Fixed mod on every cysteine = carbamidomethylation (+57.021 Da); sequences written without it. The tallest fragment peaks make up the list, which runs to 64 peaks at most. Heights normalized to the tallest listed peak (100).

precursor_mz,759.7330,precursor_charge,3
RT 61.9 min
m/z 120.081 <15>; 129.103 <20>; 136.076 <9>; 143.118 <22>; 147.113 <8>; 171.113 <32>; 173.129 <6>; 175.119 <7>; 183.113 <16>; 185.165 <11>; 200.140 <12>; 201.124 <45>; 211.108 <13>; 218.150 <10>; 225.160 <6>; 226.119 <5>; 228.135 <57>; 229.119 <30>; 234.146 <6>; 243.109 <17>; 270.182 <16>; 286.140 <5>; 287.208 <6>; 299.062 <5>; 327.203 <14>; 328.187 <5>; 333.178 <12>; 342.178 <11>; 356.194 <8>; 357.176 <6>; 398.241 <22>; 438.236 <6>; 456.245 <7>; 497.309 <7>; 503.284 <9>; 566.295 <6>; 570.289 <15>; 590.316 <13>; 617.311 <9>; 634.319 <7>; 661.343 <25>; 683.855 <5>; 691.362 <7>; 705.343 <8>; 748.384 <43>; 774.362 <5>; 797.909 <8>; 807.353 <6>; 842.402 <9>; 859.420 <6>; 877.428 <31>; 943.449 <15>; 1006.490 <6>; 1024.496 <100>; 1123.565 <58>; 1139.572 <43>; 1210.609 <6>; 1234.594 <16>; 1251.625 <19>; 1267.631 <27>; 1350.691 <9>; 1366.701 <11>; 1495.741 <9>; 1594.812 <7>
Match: EVINQVVEVGAPVTHKGDESGL - 99%
PTMs: none
Calculated mass: 2276.1648 Da
Precursor error: +5.4 ppm
Matched intensity: 44%
Bonds covered: 11 of 21
Measured neutral mass: 2276.177 Da
Specificity: one end was not made by the enzyme
Order not fixed by the main ion series: E1-V2, I3-N4, Q5-V6, P12-V13, K16-L22
Identified fragments:
m/z 120.081 <15> ?; 129.103 <20> ?; 136.076 <9> ?; 143.118 <22> ?; 147.113 <8> ?; 171.113 <32> y2-H2O; 173.129 <6> ?; 175.119 <7> ?; 183.113 <16> ?; 185.165 <11> ?; 200.140 <12> internal IN-CO; 201.124 <45> a2; 211.108 <13> b2-H2O; 218.150 <10> ?; 225.160 <6> ?; 226.119 <5> internal GAP; 228.135 <57> internal IN; 229.119 <30> b2; 234.146 <6> ?; 243.109 <17> internal NQ; 270.182 <16> ?; 286.140 <5> internal EVG; 287.208 <6> ?; 299.062 <5> ?; 327.203 <14> internal VIN; 328.187 <5> internal VVE; 333.178 <12> ?; 342.178 <11> internal NQV; 356.194 <8> internal INQ; 357.176 <6> internal EVGA; 398.241 <22> ?; 438.236 <6> b4-H2O; 456.245 <7> b4; 497.309 <7> ?; 503.284 <9> ?; 566.295 <6> b5-H2O; 570.289 <15> y11²⁺; 590.316 <13> ?; 617.311 <9> ?; 634.319 <7> y13²⁺; 661.343 <25> ?; 683.855 <5> y14²⁺; 691.362 <7> ?; 705.343 <8> y7; 748.384 <43> ?; 774.362 <5> ?; 797.909 <8> y16²⁺; 807.353 <6> ?; 842.402 <9> y8; 859.420 <6> ?; 877.428 <31> ?; 943.449 <15> y9; 1006.490 <6> ?; 1024.496 <100> ?; 1123.565 <58> ?; 1139.572 <43> y11; 1210.609 <6> y12; 1234.594 <16> ?; 1251.625 <19> ?; 1267.631 <27> y13; 1350.691 <9> ?; 1366.701 <11> y14; 1495.741 <9> y15; 1594.812 <7> y16

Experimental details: Proteolysis: trypsin. MS instrument: Orbitrap Fusion Lumos | fragmentation: HCD.